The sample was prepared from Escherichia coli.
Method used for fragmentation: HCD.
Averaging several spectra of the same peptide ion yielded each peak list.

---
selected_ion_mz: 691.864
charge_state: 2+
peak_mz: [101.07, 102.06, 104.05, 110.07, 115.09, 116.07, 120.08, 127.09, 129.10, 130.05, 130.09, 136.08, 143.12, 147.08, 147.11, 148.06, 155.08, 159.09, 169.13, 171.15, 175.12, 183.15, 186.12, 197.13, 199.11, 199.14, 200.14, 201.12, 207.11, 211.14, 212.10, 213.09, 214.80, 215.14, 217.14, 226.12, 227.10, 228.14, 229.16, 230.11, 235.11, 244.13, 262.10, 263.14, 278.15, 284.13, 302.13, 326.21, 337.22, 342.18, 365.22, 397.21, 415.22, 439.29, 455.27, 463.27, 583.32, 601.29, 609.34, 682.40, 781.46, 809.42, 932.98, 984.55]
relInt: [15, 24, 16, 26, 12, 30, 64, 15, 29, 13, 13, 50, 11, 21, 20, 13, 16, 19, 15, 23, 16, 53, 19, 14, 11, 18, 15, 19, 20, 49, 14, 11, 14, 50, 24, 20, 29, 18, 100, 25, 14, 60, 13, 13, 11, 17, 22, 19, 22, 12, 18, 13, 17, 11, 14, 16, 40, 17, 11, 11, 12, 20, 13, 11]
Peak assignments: 102.06 [E immonium], 120.08 [F immonium], 129.10 [y1-H2O], 130.09 [y1-NH3], 136.08 [Y immonium], 147.11 [y1], 207.11 [a2], 235.11 [b2], 984.55 [y9-NH3]
Likeliest peptide: AYFAEIIEAVEK
Confidence: 60%
Could also be: another sequence or form (confidence 40%)